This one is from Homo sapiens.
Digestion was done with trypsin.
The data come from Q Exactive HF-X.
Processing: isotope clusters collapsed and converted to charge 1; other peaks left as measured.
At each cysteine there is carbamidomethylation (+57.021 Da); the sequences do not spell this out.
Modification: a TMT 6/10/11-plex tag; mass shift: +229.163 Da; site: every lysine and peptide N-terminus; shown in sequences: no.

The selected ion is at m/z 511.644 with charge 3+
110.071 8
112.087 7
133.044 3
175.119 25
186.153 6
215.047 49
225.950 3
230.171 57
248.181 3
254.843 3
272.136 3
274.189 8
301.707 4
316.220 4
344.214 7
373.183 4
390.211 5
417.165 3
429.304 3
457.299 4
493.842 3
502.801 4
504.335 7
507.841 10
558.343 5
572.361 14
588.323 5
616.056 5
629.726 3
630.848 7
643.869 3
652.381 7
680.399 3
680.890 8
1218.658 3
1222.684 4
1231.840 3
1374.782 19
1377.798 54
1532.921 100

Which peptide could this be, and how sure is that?
NLTVKETNR (prob. 99%)

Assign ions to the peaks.
  112.087 imm R-NH3
  175.119 y1
  230.171 whole tag
  272.136 y2-NH3
  316.220 a1
  344.214 b1
  373.183 y3-NH3
  390.211 y3
  429.304 a2
  457.299 b2
  507.841 b5²⁺
  558.343 b3
  572.361 b6²⁺
  1532.921 precursor

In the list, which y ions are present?
y1 and y3.